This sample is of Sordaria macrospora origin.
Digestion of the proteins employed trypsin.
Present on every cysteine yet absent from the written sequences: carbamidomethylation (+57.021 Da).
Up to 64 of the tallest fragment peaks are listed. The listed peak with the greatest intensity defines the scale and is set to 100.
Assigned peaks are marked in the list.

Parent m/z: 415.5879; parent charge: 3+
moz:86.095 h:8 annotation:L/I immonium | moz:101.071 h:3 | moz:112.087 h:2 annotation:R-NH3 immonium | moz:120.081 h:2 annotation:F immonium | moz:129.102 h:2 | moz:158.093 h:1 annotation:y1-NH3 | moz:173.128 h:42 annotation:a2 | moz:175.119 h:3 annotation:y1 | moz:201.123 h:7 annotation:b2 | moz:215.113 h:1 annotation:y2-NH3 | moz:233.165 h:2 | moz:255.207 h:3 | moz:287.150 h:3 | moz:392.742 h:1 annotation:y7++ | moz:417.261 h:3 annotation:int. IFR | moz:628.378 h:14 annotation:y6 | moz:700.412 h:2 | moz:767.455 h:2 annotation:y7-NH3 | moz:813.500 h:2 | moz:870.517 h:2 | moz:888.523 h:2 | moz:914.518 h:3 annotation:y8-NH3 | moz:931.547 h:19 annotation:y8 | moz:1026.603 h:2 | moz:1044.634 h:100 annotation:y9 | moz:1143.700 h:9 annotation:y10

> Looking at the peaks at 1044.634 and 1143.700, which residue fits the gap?
Measured gap 99.066 versus residue mass 99.068: a match to valine (V).

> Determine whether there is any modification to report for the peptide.
Modifications to report: none.

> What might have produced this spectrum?
1) TVIFRPSVLGR | very high

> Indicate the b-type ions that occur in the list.
b2.

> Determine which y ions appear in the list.
y1, y6, y7, y8, y9 and y10.